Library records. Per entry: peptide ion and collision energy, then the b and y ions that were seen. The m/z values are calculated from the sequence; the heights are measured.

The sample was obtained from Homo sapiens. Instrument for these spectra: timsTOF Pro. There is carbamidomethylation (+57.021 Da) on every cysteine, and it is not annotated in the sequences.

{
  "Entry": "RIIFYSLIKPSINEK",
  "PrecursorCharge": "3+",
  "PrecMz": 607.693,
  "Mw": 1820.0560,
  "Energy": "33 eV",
  "ms2": [
  {"mz": 270.192, "intensity": 1515, "annotation": "b2"},
  {"mz": 276.155, "intensity": 1175, "annotation": "y2"},
  {"mz": 344.187, "intensity": 2976, "annotation": "y6²⁺"},
  {"mz": 383.277, "intensity": 1201, "annotation": "b3"},
  {"mz": 390.198, "intensity": 3525, "annotation": "y3"},
  {"mz": 408.235, "intensity": 3030, "annotation": "y7²⁺"},
  {"mz": 447.266, "intensity": 1071, "annotation": "b7²⁺"},
  {"mz": 464.777, "intensity": 2010, "annotation": "y8²⁺"},
  {"mz": 503.282, "intensity": 1880, "annotation": "y4"},
  {"mz": 521.319, "intensity": 940, "annotation": "y9²⁺"},
  {"mz": 530.345, "intensity": 1566, "annotation": "b4"},
  {"mz": 564.835, "intensity": 2480, "annotation": "y10²⁺"},
  {"mz": 567.855, "intensity": 1802, "annotation": "b9²⁺"},
  {"mz": 590.314, "intensity": 2194, "annotation": "y5"},
  {"mz": 616.382, "intensity": 1906, "annotation": "b10²⁺"},
  {"mz": 687.367, "intensity": 10000, "annotation": "y6"},
  {"mz": 693.408, "intensity": 2610, "annotation": "b5"},
  {"mz": 773.461, "intensity": 1201, "annotation": "b13²⁺"},
  {"mz": 776.443, "intensity": 261, "annotation": "y13²⁺"},
  {"mz": 780.440, "intensity": 4255, "annotation": "b6"},
  {"mz": 815.462, "intensity": 2925, "annotation": "y7"},
  {"mz": 837.983, "intensity": 1515, "annotation": "b14²⁺"},
  {"mz": 893.524, "intensity": 3342, "annotation": "b7"},
  {"mz": 928.546, "intensity": 548, "annotation": "y8"},
  {"mz": 1006.608, "intensity": 1906, "annotation": "b8"},
  {"mz": 1041.630, "intensity": 757, "annotation": "y9"},
  {"mz": 1128.662, "intensity": 887, "annotation": "y10"},
  {"mz": 1134.703, "intensity": 1619, "annotation": "b9"}
]
}

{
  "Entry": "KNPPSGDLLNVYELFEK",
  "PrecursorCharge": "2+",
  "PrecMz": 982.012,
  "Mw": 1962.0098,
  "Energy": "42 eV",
  "ms2": [
  {"mz": 243.145, "intensity": 5488, "annotation": "b2"},
  {"mz": 276.155, "intensity": 5732, "annotation": "y2"},
  {"mz": 340.198, "intensity": 5366, "annotation": "b3"},
  {"mz": 423.224, "intensity": 1342, "annotation": "y3"},
  {"mz": 437.251, "intensity": 5854, "annotation": "b4"},
  {"mz": 536.308, "intensity": 5000, "annotation": "y4"},
  {"mz": 581.304, "intensity": 2561, "annotation": "b6"},
  {"mz": 665.350, "intensity": 7075, "annotation": "y5"},
  {"mz": 696.331, "intensity": 10000, "annotation": "b7"},
  {"mz": 828.414, "intensity": 5854, "annotation": "y6"},
  {"mz": 922.499, "intensity": 1342, "annotation": "b9"},
  {"mz": 927.482, "intensity": 6221, "annotation": "y7"},
  {"mz": 1041.525, "intensity": 4268, "annotation": "y8"},
  {"mz": 1267.693, "intensity": 5366, "annotation": "y10"},
  {"mz": 1298.674, "intensity": 4390, "annotation": "b12"},
  {"mz": 1427.717, "intensity": 4756, "annotation": "b13"},
  {"mz": 1623.826, "intensity": 4634, "annotation": "y14"}
]
}

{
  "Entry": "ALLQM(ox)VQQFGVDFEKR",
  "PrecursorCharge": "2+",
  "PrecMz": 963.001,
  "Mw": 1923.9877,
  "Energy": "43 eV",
  "ms2": [
  {"mz": 298.213, "intensity": 7427, "annotation": "b3"},
  {"mz": 303.214, "intensity": 6040, "annotation": "y2"},
  {"mz": 426.271, "intensity": 4753, "annotation": "b4"},
  {"mz": 432.257, "intensity": 3762, "annotation": "y3"},
  {"mz": 573.307, "intensity": 2971, "annotation": "b5"},
  {"mz": 579.325, "intensity": 10000, "annotation": "y4"},
  {"mz": 672.375, "intensity": 3862, "annotation": "b6"},
  {"mz": 694.352, "intensity": 3069, "annotation": "y5"},
  {"mz": 793.420, "intensity": 7227, "annotation": "y6"},
  {"mz": 850.442, "intensity": 3367, "annotation": "y7"},
  {"mz": 928.492, "intensity": 3665, "annotation": "b8"},
  {"mz": 997.510, "intensity": 4456, "annotation": "y8"},
  {"mz": 1075.560, "intensity": 5049, "annotation": "b9"},
  {"mz": 1125.569, "intensity": 5645, "annotation": "y9"},
  {"mz": 1253.627, "intensity": 3762, "annotation": "y10"},
  {"mz": 1346.677, "intensity": 2079, "annotation": "b12"},
  {"mz": 1352.696, "intensity": 5547, "annotation": "y11"},
  {"mz": 1499.731, "intensity": 5049, "annotation": "y12"}
]
}